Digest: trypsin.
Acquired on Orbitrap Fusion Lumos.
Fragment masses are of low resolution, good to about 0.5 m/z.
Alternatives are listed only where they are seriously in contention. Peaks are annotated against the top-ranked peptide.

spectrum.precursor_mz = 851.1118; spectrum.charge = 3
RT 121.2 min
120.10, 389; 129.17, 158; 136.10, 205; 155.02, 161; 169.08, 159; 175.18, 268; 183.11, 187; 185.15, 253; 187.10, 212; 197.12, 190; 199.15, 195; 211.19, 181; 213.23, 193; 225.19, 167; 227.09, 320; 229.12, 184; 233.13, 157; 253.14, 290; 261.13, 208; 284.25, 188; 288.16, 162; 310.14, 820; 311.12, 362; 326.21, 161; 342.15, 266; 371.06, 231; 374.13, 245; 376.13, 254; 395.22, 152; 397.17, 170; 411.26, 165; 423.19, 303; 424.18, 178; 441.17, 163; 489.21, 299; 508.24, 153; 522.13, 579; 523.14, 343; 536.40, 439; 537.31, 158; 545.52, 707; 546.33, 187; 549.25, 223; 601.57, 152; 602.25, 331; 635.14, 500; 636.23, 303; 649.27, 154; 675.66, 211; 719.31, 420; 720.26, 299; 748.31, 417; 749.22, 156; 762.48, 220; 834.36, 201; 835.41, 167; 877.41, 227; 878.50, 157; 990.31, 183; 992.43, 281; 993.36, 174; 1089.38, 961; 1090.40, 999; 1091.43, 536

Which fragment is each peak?
y1 175.18 | y4 549.25 | y6 719.31 | y7 834.36 | y9 992.43 | y10 1089.38 | b3 310.14 | b5 522.13 | b6 635.14 | b7 748.31 | a2 185.15 | y10^2 or b10^2 545.52 | y11^2 or b11^2 601.57 | y12^2 or b12^2 675.66 | b7 13C 749.22 | y9 13C 993.36

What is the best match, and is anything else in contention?
(pyro)-QTPPDLILLDLM(ox)LPGTDGLTLC(cam)R
ID confidence: 0.99

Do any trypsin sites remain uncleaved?
Missed cleavages: none.

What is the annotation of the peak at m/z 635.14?
mz=635.14; ion=b6; description=the first 6 residues (QTPPDL), charge 1+

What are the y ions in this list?
y1, y4, y6, y7, y9 and y10.

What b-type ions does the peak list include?
b3, b5, b6 and b7.